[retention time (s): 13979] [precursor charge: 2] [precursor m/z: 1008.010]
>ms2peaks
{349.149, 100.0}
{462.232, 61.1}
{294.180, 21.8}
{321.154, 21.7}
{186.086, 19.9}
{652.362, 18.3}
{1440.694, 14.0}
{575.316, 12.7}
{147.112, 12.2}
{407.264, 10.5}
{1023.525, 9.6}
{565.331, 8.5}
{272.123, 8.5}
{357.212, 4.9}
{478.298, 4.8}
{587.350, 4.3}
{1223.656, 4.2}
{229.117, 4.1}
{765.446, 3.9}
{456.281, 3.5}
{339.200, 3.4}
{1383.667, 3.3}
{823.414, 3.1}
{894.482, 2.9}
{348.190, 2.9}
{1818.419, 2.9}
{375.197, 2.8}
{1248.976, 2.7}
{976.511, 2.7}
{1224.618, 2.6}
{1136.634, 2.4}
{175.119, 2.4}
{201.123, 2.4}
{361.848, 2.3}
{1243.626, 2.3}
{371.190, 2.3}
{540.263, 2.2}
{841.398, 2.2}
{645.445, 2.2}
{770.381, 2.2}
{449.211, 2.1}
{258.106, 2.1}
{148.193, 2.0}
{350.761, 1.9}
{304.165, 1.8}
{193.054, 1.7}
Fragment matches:
- 147.112: y1
- 294.180: y2
- 407.264: y3
- 478.298: y4
- 565.331: y5
- 652.362: y6
- 765.446: y7
- 894.482: y8
- 1023.525: y9
- 1383.667: y12
- 1440.694: y13
- 186.086: b2
- 349.149: b3
- 462.232: b4
- 575.316: b5
- 321.154: a3
- 201.123: SL internal
- 348.190: AYL internal
Match: (carb)-AAYLLGC(cam)SLEELSSAIFK (0.99)
Calculated monoisotopic mass: 2014.0081 Da
Bonds covered: 14 of 17
Source protein: Unconventional myosin-XVIIIa (MYO18A, Q92614)
Location: 698-715
Species: Homo sapiens
Measured neutral mass: 2014.005 Da

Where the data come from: In terms of species, the sample is from Homo sapiens. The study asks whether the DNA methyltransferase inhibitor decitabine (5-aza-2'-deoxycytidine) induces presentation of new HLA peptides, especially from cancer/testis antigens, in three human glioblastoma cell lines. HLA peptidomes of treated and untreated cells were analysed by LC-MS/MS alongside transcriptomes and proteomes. Experimental condition: material: glioblastoma cell line cells. The peptide ions were fragmented by HCD.